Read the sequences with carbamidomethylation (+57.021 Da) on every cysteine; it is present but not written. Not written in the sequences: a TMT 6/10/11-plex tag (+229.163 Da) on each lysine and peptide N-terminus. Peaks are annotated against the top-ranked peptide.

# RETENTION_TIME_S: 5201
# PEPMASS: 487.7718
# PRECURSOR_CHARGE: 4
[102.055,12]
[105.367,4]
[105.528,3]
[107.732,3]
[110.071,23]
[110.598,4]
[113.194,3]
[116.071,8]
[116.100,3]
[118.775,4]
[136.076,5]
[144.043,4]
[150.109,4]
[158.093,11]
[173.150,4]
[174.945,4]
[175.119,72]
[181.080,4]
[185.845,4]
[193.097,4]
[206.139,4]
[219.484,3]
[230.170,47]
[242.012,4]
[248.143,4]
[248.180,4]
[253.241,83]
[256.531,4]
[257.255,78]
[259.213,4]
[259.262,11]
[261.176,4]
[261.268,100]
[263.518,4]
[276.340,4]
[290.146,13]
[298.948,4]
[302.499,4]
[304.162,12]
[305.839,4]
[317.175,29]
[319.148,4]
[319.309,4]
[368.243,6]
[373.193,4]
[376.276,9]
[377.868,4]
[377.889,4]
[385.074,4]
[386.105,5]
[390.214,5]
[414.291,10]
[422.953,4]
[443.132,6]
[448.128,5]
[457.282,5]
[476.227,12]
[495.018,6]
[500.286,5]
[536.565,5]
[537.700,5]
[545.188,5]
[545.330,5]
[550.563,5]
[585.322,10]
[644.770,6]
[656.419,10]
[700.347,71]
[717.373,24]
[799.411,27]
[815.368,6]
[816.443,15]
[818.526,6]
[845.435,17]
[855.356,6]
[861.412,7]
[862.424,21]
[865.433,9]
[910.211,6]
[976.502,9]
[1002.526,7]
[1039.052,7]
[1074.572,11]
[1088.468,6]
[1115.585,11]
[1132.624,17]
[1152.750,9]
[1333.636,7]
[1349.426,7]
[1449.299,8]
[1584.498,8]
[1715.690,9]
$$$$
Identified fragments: 175.119 = y1, 290.146 = y2, 476.227 = y3, 1132.624 = y7, 717.373 = b4, 816.443 = b5, 1115.585 = b8, 158.093 = y1-NH3, 1002.526 = y6-NH3, 585.322 = b3-NH3, 700.347 = b4-NH3, 799.411 = b5-NH3, 102.055 = imm(E), 230.170 = whole tag
Hits:
1) RSEDVLGEKWDR: 0.99
PTMs: only the fixed ones
Chemical formula: C79[13C]8H140N22[15N]2O26
Calculated mass: 1947.0580 Da
Order taken from the database: R1-D4, L6-E8

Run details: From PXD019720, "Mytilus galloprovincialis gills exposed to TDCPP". The sample was taken from Mytilus galloprovincialis. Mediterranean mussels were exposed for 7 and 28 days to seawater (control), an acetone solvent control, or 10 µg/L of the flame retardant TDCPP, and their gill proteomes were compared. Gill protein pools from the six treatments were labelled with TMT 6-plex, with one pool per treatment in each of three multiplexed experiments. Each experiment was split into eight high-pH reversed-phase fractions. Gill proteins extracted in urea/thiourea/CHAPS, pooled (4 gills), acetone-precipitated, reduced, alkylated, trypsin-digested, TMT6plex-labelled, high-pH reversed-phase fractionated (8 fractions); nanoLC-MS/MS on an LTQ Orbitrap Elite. The sample: run type: fraction series; material: gills; mixed conditions: control, solvent control (acetone) and TDCPP 10 µg/L at 7 and 28 days; extract: high pH reversed-phase peptide fraction; fraction: fraction 4. The peptides result from digestion with trypsin. Instrument of acquisition: LTQ Orbitrap Elite.